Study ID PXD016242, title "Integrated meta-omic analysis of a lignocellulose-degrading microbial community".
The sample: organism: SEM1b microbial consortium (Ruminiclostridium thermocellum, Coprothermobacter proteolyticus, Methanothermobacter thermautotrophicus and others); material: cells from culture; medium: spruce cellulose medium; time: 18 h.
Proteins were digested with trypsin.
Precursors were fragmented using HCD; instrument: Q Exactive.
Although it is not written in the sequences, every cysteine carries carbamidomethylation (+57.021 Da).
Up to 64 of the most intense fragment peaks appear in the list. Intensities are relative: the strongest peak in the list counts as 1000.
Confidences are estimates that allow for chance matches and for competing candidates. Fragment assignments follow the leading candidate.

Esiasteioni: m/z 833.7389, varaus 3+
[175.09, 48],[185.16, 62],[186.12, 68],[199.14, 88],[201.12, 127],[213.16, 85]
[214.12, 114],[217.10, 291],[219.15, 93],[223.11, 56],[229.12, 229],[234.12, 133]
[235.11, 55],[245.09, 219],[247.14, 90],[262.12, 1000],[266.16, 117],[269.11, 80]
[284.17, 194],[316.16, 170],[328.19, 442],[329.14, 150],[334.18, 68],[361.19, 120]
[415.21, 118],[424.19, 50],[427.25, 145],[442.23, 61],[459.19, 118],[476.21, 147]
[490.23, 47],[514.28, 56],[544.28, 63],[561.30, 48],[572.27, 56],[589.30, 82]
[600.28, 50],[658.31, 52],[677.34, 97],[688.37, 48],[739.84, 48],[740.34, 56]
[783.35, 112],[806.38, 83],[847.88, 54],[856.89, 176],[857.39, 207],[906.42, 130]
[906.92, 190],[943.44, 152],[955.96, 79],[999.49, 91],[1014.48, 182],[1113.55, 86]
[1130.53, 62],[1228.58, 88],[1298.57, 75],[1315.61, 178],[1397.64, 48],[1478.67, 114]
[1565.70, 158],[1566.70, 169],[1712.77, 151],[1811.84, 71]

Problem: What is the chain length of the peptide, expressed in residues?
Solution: Length: 21 residues.

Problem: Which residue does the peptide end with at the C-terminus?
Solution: Residue: lysine (K).

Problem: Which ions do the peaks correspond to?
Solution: 262.12 (b2); 328.19 (int. VDL); 217.10 (int. FS-H2O); 229.12 (int. DL); 245.09 (b2-NH3); 857.39 (y14(2+) M+1); 284.17 (y2); 906.92 (y15(2+) M+1); 1014.48 (y8); 1315.61 (y11); 856.89 (y14(2+)); 316.16 (int. VFS-H2O); 1566.70 (y13 M+1); 1565.70 (y13); 943.44 (y7); 1712.77 (y14); 329.14 (int. NVD); 476.21 (b4); 427.25 (int. VDLV); 234.12 (a2); 906.42 (y15(2+)); 201.12 (int. DL-CO); 361.19 (b3); 459.19 (b4-NH3); 415.21 (y3); 266.16 (y2-H2O); 214.12 (int. NV); 1478.67 (y12); 783.35 (y13(2+)); 677.34 (y5); 219.15 (int. VF-CO); 247.14 (int. VF); 199.14 (int. VV); 1228.58 (y10); 1113.55 (y9); 213.16 (int. LV); 806.38 (y6); 589.30 (b5); 269.11 (int. MH); 955.96 (y16(2+)); 1811.84 (y15); 334.18 (int. VFS); 186.12 (int. NV-CO); 185.16 (int. LV-CO); 442.23 (int. NVDL); 740.34 (y12(2+) M+1); 514.28 (y4); 572.27 (b5-NH3); 235.11 (int. FS); 847.88 (y14-H2O(2+)); 658.31 (y11(2+)); 739.84 (y12(2+)); 688.37 (b6); 561.30 (a5)

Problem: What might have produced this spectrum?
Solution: FNVDLVVFSYSDVAHEYVMHK
Est. probability: 0.99

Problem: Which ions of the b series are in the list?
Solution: b2, b3, b4, b5 and b6.

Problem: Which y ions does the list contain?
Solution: y2, y3, y4, y5, y6, y7, y8, y9, y10, y11, y12, y13, y14, y15 and y16.